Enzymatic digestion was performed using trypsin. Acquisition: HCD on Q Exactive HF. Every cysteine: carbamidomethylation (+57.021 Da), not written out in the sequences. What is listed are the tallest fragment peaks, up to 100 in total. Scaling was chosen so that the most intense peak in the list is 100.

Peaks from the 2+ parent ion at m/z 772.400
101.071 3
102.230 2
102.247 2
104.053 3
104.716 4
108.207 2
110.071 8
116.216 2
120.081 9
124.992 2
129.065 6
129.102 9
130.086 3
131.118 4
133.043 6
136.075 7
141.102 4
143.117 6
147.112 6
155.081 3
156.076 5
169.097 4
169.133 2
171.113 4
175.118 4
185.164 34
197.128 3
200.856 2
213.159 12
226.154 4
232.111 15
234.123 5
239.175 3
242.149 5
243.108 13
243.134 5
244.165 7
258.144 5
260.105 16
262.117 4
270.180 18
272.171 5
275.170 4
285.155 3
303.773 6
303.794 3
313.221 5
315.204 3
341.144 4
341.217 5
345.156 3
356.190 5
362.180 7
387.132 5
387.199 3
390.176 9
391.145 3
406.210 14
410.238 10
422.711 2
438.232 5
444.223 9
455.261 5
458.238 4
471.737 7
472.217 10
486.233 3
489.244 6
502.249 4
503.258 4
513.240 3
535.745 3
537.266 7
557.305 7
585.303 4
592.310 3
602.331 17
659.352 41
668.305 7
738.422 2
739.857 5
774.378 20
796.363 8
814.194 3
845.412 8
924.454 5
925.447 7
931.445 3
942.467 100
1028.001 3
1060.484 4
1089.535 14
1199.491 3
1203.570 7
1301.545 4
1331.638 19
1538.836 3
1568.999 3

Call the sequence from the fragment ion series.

The precursor ion (m/z 772.400, charge 2+) has a neutral mass of 1542.785 Da.

The y series goes from the C-terminus, and its starting value is water plus a proton (19.018):
y1 147.112: +128.094 = K
y2 275.170: +128.058 = Q
y3 406.210: +131.040 = M
y? 659.352: +253.142 = a gap that could be P + R
y? 774.378: +115.026 = tentatively D
y? 845.412: +71.034 = A
y? 1089.535: +244.123 = a gap that could be F + P, or L/I + M
y? 1203.570: +114.035 = N
y? 1331.638: +128.068 = a gap that could be Q, or A + G
Interval from the last y ion to the full peptide (MH+): 212.15 = a gap that could be L/I + V

b series, N-terminal end first, starting from the mass of a proton (1.007):
b2 213.159: +212.152 = a gap that could be L/I + V
b3 270.180: +57.021 = G
b4 341.217: +71.037 = A
b5 455.261: +114.044 = N
b6 602.331: +147.070 = F
b? 942.467: +340.136 = an unresolved gap

Across the two ladders, b 602.331 to the complement of y 845.412: 97.06 = P
Across the two ladders, b 942.467 to the complement of y 659.352: 57.02 = G
Across the two ladders, b 942.467 to the complement of y 406.210: 196.12 = a gap that could be P + V

That gives [212.152 Da]GANFPA[115.026 Da]G[196.12 Da]MQK; these steps do not settle the rest.

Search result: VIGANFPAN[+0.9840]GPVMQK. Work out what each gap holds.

VI weighs 212.152, for the gap of 212.152.
N[+0.9840] weighs 115.027, for the gap of 115.026.
PV weighs 196.121, for the gap of 196.12.
Peptide mass: 1542.786 Da (calculated).

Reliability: very strong
Assignments:
101.07	immonium Q
104.05	immonium M
120.08	immonium F
129.07	int GA
129.10	y1-H2O+
130.09	y1-NH3+
141.10	int PA-CO
143.12	int IG-CO
147.11	y1+
155.08	int GP
169.10	int PA
169.13	int PV-CO
171.11	int IG
185.16	a2+
197.13	int PV
213.16	b2+
232.11	int MQ-CO
234.12	int NF-CO
242.15	int IGA
243.11	int GAN
258.14	y2-NH3+
260.11	int MQ
262.12	int NF
270.18	b3+
275.17	y2+
313.22	a4+
341.14	int PAN[+0.9840]G
341.22	b4+
356.19	int IGAN
390.18	int GANF
406.21	y3+
438.23	b5-NH3+
455.26	b5+
471.74	y9++
537.27	int PAN[+0.9840]GPV
585.30	b6-NH3+
602.33	b6+
659.35	y6+
774.38	y7+
845.41	y8+
924.45	b10-H2O+
942.47	b10+
1089.54	y10+
1203.57	y11+
1331.64	y13+